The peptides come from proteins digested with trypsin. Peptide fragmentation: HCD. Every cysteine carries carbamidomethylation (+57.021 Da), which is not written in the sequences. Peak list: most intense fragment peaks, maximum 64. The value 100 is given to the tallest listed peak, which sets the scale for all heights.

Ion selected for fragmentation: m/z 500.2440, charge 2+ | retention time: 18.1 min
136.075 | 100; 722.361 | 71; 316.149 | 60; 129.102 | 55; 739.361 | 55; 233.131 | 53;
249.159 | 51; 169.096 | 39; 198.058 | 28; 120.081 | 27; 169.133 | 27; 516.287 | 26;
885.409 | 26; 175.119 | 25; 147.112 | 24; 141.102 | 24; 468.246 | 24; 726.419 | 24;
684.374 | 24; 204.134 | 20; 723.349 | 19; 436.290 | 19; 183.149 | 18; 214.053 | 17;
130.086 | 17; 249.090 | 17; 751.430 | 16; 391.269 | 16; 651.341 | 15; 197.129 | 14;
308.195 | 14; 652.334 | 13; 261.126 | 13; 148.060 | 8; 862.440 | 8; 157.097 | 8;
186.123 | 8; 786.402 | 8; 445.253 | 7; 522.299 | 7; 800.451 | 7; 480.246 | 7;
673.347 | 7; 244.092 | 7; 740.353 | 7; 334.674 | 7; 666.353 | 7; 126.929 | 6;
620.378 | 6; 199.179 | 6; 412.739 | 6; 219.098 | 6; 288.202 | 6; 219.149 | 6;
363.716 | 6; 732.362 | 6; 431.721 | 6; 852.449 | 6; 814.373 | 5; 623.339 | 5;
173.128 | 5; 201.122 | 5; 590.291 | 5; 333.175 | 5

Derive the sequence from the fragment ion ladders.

The 2+ precursor at m/z 500.2440 corresponds to a neutral mass of 998.473 Da.

The y ladder begins at 19.018 (water plus a proton) and is read from the C-terminus:
y1 147.112: +128.094 = K
y2 204.134: +57.022 = G
y3 333.175: +129.041 = E
y4 480.246: +147.071 = F
y6 652.334: +172.088 = possibly A + T
y7 739.361: +87.027 = S
y8 852.449: +113.088 = L/I
The gap from the last y ion to the whole peptide (MH+) is 147.03, which corresponds to M(+15.99)

These singly charged ions give only part of the sequence: M[Oxidation]LS[172.088 Da]FEGK. Mass does not tell L from I, so L stands for either.

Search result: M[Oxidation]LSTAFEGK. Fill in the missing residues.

TA weighs 172.085, for the gap of 172.088.
Peptide mass: 998.474 Da (calculated).

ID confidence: 0.99
Fragment annotation: 120.081 is F immonium | 129.102 is y1-H2O | 130.086 is y1-NH3 | 147.112 is y1 | 186.123 is y2-H2O | 197.129 is b2-CH4SO | 204.134 is y2 | 233.131 is a2 | 261.126 is b2 | 316.149 is y3-NH3 | 333.175 is y3 | 468.246 is precursor-CH4SO++ | 480.246 is y4 | 652.334 is y6 | 739.361 is y7 | 852.449 is y8